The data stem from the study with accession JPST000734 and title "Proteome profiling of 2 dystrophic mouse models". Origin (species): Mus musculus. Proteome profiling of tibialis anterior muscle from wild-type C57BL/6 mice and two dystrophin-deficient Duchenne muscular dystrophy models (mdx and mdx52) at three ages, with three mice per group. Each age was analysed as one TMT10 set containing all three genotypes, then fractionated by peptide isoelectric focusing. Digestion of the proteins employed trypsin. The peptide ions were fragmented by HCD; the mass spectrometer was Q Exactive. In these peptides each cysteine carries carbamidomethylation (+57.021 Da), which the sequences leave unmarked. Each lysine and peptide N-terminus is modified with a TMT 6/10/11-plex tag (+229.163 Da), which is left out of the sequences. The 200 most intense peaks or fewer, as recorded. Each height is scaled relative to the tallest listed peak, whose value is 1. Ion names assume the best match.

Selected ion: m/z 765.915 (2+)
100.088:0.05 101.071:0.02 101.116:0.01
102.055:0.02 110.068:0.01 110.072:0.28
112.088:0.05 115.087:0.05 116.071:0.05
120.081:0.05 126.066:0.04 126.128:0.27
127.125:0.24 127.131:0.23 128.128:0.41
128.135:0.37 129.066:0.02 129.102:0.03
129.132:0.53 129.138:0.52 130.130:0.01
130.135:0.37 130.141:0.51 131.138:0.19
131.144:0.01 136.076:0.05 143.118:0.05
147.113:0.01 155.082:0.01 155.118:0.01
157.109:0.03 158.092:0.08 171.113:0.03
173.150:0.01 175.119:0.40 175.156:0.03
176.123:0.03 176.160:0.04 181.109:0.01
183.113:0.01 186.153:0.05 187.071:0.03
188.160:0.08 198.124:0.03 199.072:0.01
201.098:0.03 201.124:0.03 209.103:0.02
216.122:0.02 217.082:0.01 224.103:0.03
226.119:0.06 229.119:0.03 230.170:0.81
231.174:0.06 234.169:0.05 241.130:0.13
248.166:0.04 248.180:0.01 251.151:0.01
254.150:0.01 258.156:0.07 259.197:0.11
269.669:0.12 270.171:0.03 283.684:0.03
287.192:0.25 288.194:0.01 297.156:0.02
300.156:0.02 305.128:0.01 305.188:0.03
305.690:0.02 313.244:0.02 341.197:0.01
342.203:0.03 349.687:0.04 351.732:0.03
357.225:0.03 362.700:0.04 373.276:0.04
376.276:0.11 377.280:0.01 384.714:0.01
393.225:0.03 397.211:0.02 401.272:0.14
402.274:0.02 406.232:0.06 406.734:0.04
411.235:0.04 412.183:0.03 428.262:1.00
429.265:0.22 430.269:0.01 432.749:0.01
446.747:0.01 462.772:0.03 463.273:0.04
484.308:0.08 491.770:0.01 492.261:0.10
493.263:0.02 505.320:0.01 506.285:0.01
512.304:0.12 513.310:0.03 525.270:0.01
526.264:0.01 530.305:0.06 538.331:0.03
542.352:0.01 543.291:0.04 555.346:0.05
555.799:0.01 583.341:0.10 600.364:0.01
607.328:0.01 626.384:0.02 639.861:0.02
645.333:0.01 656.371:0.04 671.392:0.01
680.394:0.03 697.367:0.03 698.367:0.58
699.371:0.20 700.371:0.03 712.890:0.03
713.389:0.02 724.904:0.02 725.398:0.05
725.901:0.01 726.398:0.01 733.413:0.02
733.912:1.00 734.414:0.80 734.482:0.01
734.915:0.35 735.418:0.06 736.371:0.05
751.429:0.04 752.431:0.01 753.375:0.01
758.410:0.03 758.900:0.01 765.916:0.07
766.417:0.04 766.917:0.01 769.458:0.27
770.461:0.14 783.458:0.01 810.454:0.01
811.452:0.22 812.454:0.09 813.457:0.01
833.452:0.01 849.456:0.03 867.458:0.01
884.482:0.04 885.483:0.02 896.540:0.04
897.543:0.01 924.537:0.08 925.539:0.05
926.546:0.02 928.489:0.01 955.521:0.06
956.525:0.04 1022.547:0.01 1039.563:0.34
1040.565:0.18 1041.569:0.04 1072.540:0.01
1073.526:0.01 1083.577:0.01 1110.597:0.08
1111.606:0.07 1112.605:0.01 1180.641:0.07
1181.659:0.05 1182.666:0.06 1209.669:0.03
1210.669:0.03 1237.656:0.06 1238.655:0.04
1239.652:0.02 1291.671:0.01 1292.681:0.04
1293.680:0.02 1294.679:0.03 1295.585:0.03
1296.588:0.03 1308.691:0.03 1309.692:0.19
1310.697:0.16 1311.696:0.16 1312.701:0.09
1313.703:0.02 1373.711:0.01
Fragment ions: y1 +R = 175.119, y4 +AVM[Oxidation] = 492.261, y7 +LID = 833.452, b1 +G = 287.192, b3 +PQ = 512.304, b4 +A = 583.341, b5 +D = 698.367, b6 +L = 811.452, b7 +I = 924.537, b8 +D = 1039.563, b9 +A = 1110.597, b10 +V = 1209.669, y1-H2O = 157.109, y1-NH3 = 158.092, y2-CH4SO = 258.156, y2-NH3 = 305.128, y3-CH4SO = 357.225, y4-CH4SO = 428.262, y5-CH4SO = 543.291, y6-CH4SO = 656.371, y7-CH4SO = 769.458, y8-CH4SO = 884.482, y9-CH4SO = 955.521, y10-CH4SO = 1083.577, y11-CH4SO = 1180.641, a1 = 259.197, a3 = 484.308, a4 = 555.346, a6 = 783.458, a7 = 896.540, parent-CH4SO++ = 733.912, parent++ = 765.916, internal-PQA = 297.156, internal-ADL = 300.156, internal-DLI = 342.203, internal-PQAD = 412.183, internal-PQADL = 525.270, imm. Q = 101.071, imm. R-NH3 = 112.088, cleaved tag = 230.170, tag reporter = 126.128, tag reporter = 127.125, tag reporter = 127.131, tag reporter = 128.128, tag reporter = 128.135, tag reporter = 129.132, tag reporter = 129.138, tag reporter = 130.130, tag reporter = 130.135, tag reporter = 130.141, tag reporter = 131.138, tag reporter = 131.144, y1 M+1 = 176.123, cleaved tag M+1 = 231.174, b1 M+1 = 288.194, y4-CH4SO M+1 = 429.265, y4-CH4SO M+2 = 430.269, y4 M+1 = 493.263, b3 M+1 = 513.310, b5 M+1 = 699.371, b5 M+2 = 700.371, parent-CH4SO++ M+1 = 734.414, parent-CH4SO++ M+2 = 734.915, parent-CH4SO++ M+3 = 735.418, parent++ M+1 = 766.417, parent++ M+2 = 766.917, y7-CH4SO M+1 = 770.461, b6 M+1 = 812.454, b6 M+2 = 813.457, y8-CH4SO M+1 = 885.483, a7 M+1 = 897.543, b7 M+1 = 925.539, b7 M+2 = 926.546, y9-CH4SO M+1 = 956.525, b8 M+1 = 1040.565, b8 M+2 = 1041.569, b9 M+1 = 1111.606, b9 M+2 = 1112.605, b10 M+1 = 1210.669
Possible identities:
#1 GPQADLIDAVM[Oxidation]R [99%]
Modifications: oxidation on M11; Intensity explained: 74%; Cleavages seen: 10 of 11; From protein: Protein mono-ADP-ribosyltransferase PARP9 (Parp9, Q8CAS9); Observed mass: 1529.815 Da